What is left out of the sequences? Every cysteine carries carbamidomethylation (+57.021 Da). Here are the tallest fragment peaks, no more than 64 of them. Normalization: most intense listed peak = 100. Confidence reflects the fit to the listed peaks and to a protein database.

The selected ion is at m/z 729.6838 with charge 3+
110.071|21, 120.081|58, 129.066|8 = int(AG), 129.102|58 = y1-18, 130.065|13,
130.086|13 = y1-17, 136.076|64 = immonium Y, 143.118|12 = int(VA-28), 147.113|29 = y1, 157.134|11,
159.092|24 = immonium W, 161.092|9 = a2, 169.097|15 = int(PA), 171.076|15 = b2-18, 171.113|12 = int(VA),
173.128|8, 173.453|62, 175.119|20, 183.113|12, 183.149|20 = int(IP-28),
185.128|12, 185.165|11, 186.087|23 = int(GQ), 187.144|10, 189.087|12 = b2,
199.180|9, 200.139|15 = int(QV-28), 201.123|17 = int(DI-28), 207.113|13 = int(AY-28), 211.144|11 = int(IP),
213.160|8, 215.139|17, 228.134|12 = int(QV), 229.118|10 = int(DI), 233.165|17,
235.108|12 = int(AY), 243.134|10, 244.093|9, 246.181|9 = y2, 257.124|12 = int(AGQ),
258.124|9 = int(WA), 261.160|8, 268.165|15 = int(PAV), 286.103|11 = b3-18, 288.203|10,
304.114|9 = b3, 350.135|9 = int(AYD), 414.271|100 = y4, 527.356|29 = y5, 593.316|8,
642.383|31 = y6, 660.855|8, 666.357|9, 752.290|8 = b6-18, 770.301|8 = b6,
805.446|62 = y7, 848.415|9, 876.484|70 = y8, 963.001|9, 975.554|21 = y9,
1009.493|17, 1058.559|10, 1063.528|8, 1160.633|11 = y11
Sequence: STDW[Oxidation]TYWAGQVAYDIPAVK
How sure: medium
Neutral mass: 2186.030 Da

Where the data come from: The study covers Sulfurospirillum multivorans and Sulfurospirillum cavolei NBRC 109482. Conditions of this sample: material: cells; extract: crude extract, short SDS gel cleanup. The digesting enzyme was trypsin. Spectra from Orbitrap Fusion, fragmentation method HCD.